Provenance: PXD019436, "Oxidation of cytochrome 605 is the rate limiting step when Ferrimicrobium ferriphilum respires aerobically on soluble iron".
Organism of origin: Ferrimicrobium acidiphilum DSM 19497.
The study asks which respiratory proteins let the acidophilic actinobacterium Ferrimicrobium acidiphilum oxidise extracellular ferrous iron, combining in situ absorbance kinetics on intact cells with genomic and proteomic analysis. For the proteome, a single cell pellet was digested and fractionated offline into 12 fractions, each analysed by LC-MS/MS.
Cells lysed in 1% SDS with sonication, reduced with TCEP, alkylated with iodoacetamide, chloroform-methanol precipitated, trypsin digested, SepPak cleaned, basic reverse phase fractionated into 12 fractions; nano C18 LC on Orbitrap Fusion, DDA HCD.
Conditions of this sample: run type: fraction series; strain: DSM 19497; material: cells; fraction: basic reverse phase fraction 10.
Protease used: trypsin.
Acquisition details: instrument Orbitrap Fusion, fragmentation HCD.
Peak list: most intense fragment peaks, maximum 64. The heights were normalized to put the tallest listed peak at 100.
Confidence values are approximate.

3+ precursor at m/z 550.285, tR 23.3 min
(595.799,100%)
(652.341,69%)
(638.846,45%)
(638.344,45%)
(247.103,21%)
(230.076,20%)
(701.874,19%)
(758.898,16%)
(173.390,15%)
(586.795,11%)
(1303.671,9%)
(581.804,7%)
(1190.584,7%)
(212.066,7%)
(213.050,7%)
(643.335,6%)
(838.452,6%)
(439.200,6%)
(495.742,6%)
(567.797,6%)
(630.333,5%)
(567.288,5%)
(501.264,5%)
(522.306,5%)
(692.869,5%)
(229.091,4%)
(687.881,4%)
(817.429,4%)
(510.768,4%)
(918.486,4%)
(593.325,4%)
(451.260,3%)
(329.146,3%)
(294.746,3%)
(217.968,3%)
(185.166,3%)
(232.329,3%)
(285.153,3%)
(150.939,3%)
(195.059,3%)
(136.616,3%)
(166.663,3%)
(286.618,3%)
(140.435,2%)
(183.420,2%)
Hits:
1. SLLHAASHTTGGGLVNN: high
Formula: C69H113N23O24
Theoretical neutral mass: 1647.8329 Da
Intensity explained: 62%
From protein: Phosphoribosylformylglycinamidine cyclo-ligase (purM, A0A0D8FWI1)
Residues: 235-251
Termini: one end was not made by the enzyme
Order not shown by the fragments: S1-H4, A6-H8, T10-G12
Peak labels: y2-H2O = 229.091 | y2-NH3 = 230.076 | y2 = 247.103 | int GGGL = 285.153 | y3-NH3 = 329.146 | b4 = 451.260 | b10-H2O^2 = 501.264 | b5 = 522.306 | b12^2 = 567.288 | b13-H2O^2 = 586.795 | b13^2 = 595.799 | b14-H2O^2 = 643.335 | b14^2 = 652.341 | b15-H2O^2 = 692.869 | b15^2 = 701.874 | b16^2 = 758.898 | b8 = 817.429 | b9 = 918.486 | b13 = 1190.584 | b14 = 1303.671